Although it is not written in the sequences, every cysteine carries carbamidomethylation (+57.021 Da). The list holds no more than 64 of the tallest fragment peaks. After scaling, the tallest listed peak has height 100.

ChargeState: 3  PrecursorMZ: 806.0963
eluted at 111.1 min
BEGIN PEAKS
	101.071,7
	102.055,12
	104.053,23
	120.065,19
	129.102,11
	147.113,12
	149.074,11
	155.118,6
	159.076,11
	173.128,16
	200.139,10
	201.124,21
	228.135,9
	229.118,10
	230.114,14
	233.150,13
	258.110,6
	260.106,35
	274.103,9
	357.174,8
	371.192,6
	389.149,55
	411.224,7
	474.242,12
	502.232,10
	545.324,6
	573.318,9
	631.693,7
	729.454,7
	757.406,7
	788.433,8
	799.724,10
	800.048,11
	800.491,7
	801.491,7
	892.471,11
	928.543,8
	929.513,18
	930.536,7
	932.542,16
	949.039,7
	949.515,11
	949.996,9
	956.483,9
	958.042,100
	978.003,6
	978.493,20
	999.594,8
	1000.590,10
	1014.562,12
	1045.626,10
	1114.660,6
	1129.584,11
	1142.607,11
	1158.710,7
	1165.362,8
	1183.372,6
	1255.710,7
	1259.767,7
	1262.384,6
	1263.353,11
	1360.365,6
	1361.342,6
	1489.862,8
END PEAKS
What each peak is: {"147.113": "y1 +K", "932.542": "y8", "1045.626": "y9 +I", "1158.710": "y10 +L", "1259.767": "y11 +T", "1489.862": "y13 +TE", "958.042": "y18(2+)", "260.106": "b2 +MQ", "389.149": "b3 +E", "502.232": "b4 +I", "129.102": "y1-18", "949.039": "y18-18(2+)", "474.242": "a4", "371.192": "internal-QEI", "101.071": "immonium Q", "102.055": "immonium E", "104.053": "immonium M"}
Sequence: MQEIPGVTATETLISLEQSIKK
Probability correct: 0.90
Theoretical neutral mass: 2415.2931 Da
Matched intensity: 43%
Bonds covered: 9 of 21
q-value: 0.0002
Measured neutral mass: 2415.267 Da
Order taken from the database: M1-Q2, P5-A9, T10-E11, S15-K21

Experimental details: Proteolytic enzyme: trypsin. Instrument and fragmentation method: Orbitrap Exploris 480, HCD.